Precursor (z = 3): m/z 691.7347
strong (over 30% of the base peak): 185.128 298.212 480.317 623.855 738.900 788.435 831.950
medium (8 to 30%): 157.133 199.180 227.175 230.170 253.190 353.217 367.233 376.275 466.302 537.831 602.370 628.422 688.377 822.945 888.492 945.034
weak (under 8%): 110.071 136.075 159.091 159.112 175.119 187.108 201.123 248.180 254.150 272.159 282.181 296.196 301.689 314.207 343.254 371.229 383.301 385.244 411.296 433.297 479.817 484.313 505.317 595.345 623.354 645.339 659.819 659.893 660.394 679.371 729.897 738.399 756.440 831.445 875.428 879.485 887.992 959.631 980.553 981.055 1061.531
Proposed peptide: IALLSVTEGDDK[+229.1629]PEK[+229.1629]
Estimated confidence: 99%
Molecular formula: C86[13C]8H159N19[15N]2O30 | Error: +2.5 ppm | Intensity explained: 83% | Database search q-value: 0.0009 | Protein match: Hydrogenase accessory protein HypB (hypB, A0A6P1ZDI0) | Residues: 135-149 | Residues whose order the peaks leave open: none
Peak labels: 831.950 -> y11^2+ | 185.128 -> b2 | 738.900 -> y9^2+ | 480.317 -> y4^2+ | 298.212 -> b3 | 623.855 -> y7^2+ | 788.435 -> y10^2+ | 602.370 -> y3 | 888.492 -> y12^2+ | 537.831 -> y5^2+ | 688.377 -> y8^2+ | 157.133 -> a2 | 230.170 -> cleaved tag | 376.275 -> y1 | 199.180 -> internal LL-CO | 227.175 -> internal LL | 945.034 -> y13^2+ | 822.945 -> y11-H2O^2+ | 595.345 -> y6^2+ | 385.244 -> internal ALLS | 383.301 -> a4 | 296.196 -> internal LLS-H2O | 201.123 -> internal LS | 314.207 -> internal LLS | 411.296 -> b4 | 679.371 -> y8-H2O^2+ | 159.112 -> internal SV-CO | 879.485 -> y12-H2O^2+ | 981.055 -> y14^2+ iso1 | 187.108 -> internal SV | 959.631 -> y4 | 729.897 -> y9-H2O^2+ | 505.317 -> y2 | 645.339 -> internal GDDK[+229.1629] | 301.689 -> y3^2+ | 980.553 -> y14^2+

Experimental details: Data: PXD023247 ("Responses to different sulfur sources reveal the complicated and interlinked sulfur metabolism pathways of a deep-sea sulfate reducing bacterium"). Species: Oceanidesulfovibrio marinus. Recorded for this sample: run type: fraction series; strain: CS1; material: cells. Digestion: trypsin. Instrument = Q Exactive Plus; fragmentation = HCD.